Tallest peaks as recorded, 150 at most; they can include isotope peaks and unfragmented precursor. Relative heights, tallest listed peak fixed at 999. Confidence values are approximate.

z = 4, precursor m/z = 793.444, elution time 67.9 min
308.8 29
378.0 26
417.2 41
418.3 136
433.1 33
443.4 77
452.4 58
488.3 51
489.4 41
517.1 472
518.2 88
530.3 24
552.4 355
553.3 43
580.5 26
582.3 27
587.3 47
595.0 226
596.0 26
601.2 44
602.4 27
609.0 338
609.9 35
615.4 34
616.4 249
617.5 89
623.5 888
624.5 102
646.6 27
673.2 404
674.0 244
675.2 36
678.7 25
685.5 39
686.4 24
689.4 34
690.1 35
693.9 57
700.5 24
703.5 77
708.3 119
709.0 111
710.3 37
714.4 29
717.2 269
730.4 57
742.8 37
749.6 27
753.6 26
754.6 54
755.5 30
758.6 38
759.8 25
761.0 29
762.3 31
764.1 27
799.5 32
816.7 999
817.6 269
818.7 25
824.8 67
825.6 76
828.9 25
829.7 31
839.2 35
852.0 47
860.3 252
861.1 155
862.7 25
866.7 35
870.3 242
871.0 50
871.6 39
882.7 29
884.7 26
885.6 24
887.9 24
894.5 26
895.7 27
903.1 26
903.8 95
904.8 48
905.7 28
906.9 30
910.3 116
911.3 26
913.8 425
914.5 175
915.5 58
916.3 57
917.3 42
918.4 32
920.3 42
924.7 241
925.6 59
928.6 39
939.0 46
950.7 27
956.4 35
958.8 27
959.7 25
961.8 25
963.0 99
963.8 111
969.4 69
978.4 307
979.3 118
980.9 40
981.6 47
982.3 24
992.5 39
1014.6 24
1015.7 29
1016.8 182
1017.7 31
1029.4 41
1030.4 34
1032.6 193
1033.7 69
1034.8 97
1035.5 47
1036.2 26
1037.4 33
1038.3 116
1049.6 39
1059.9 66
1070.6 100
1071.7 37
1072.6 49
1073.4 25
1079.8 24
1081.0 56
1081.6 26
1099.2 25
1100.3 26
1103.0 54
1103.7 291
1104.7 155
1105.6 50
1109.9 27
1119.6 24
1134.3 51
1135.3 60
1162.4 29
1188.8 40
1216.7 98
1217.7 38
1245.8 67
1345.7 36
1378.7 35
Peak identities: none made
Call: unidentified
Precursor neutral mass: 3169.747 Da

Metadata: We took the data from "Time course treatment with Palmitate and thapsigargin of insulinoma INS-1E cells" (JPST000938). Species of origin: Rattus rattus. Sample conditions: material: INS-1E insulinoma cells; strain: INS-1E. The protease used was trypsin. Measured on LTQ Orbitrap Velos (CID). Low-resolution MS/MS; allow 0.5 m/z on fragment masses.